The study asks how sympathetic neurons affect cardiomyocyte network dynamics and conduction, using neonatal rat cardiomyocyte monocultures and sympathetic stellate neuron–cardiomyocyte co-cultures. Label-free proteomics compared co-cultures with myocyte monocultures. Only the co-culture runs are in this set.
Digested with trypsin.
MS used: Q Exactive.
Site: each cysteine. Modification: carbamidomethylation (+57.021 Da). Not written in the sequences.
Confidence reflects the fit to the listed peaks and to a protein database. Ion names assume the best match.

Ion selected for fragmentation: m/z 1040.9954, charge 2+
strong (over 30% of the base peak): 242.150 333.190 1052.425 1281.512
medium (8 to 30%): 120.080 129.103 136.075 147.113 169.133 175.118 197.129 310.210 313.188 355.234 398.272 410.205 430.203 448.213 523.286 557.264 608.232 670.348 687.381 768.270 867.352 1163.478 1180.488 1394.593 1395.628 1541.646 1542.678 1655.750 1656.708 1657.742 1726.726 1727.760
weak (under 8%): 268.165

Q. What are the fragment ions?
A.
  175.12 y1
  333.19 y3
  448.21 y4
  768.27 y6
  867.35 y7
  1052.43 y9
  1180.49 y10
  1281.51 y11
  1394.59 y12
  1655.75 y14
  242.15 b3
  355.23 b4
  687.38 b7
  430.20 y4-18
  1163.48 y10-17
  523.29 b6-17
  670.35 b7-17
  120.08 imm(F)

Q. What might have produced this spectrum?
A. GALLANFLTQGQVCCN[Deamidated]GTR
Conf.: very strong, 99%

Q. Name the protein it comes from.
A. 4-trimethylaminobutyraldehyde dehydrogenase (Aldh9a1, Q9JLJ3), residues 275 to 293.

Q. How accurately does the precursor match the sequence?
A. m/z (calc) = 1040.9988; error = -3.2 ppm.